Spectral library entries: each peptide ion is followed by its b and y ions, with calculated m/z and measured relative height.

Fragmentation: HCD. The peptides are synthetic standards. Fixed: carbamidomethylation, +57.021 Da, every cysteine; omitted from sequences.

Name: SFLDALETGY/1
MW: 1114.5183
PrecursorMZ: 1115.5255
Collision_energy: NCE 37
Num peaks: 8
182.081 23 y1
235.108 100 b2
239.103 24 y2
340.150 11 y3
348.192 26 b3
463.219 42 b4
534.256 22 b5
647.340 4 b6

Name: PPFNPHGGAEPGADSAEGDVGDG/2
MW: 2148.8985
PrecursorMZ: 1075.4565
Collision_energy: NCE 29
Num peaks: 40
191.066 2 y2
248.088 5 y3
342.181 3 b3
347.156 9 y4
456.224 18 b4
462.183 2 y5
519.205 4 y6
551.259 2 b11^2
553.277 1 b5
579.770 6 b12^2
615.289 8 b13^2
648.247 6 y7
672.802 21 b14^2
690.336 20 b6
716.318 18 b15^2
719.284 3 y8
747.357 6 b7
751.837 12 b16^2
804.379 3 b8
806.316 4 y9
816.358 29 b17^2
844.869 11 b18^2
875.416 16 b9
902.382 95 b19^2
951.916 21 b20^2
980.427 6 b21^2
1004.458 100 b10
1026.930 2 y22^2
1037.940 15 b22^2
1101.511 3 b11
1146.455 28 y13
1158.533 5 b12
1229.570 13 b13
1275.497 2 y14
1344.597 16 b14
1431.629 5 b15
1502.666 8 b16
1631.708 7 b17
1694.689 2 y19
1803.757 2 b19

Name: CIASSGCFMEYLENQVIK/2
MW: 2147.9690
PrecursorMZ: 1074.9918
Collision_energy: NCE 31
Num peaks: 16
147.113 13 y1
260.197 20 y2
274.122 100 b2
345.159 60 b3
359.265 6 y3
432.191 5 b4
487.324 10 y4
601.367 28 y5
730.409 30 y6
843.493 25 y7
1006.557 27 y8
1135.599 21 y9
1266.640 18 y10
1413.708 14 y11
1573.739 5 y12
1717.792 5 y14

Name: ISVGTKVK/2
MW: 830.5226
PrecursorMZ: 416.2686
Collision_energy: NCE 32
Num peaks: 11
147.113 21 y1
201.123 41 b2
246.181 10 y2
316.211 8 y6^2
357.213 2 b4
359.727 8 y7^2
374.276 15 y3
475.324 10 y4
532.345 75 y5
631.414 60 y6
718.446 100 y7

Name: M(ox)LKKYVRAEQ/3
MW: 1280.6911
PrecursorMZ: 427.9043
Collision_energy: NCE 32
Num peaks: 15
147.076 100 y1
195.114 7 b3^2
261.127 13 b2
340.694 5 b5^2
389.222 11 b3
447.246 10 y7^2
468.278 14 b7^2
503.257 47 y4
503.797 12 b8^2
511.293 16 y8^2
517.317 9 b4
568.318 59 b9^2
602.326 42 y5
765.389 57 y6
893.484 28 y7

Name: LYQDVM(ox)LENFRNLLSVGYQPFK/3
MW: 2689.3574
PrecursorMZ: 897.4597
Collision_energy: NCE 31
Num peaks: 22
147.113 25 y1
277.155 24 b2
294.181 20 y2
391.234 100 y3
405.213 12 b3
519.293 8 y4
520.240 13 b4
619.309 9 b5
739.377 35 y6
784.933 6 y13^2
838.446 11 y7
841.954 13 y14^2
906.476 17 y15^2
925.478 28 y8
963.018 18 y16^2
1036.535 18 y17^2
1038.562 7 y9
1086.070 18 y18^2
1086.543 15 b18^2
1143.583 28 y19^2
1199.099 10 b20^2
1207.612 15 y20^2

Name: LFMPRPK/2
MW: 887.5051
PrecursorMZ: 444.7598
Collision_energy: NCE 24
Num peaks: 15
147.113 1 y1
244.166 2 y2
249.163 2 y4^2
261.160 74 b2
314.684 18 y5^2
323.181 1 b5^2
371.707 1 b6^2
388.218 9 y6^2
392.200 3 b3
400.267 1 y3
489.253 1 b4
497.319 96 y4
628.360 100 y5
645.354 2 b5
775.428 27 y6

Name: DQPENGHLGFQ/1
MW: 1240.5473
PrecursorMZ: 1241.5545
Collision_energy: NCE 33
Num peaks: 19
147.076 8 y1
244.093 21 b2
294.145 8 y2
341.146 24 b3
351.166 2 y3
464.250 14 y4
470.188 2 b4
584.231 2 b5
601.309 57 y5
641.253 18 b6
658.331 34 y6
772.374 23 y7
778.311 100 b7
891.396 47 b8
901.416 5 y8
948.417 32 b9
998.469 78 y9
1095.485 23 b10
1126.528 4 y10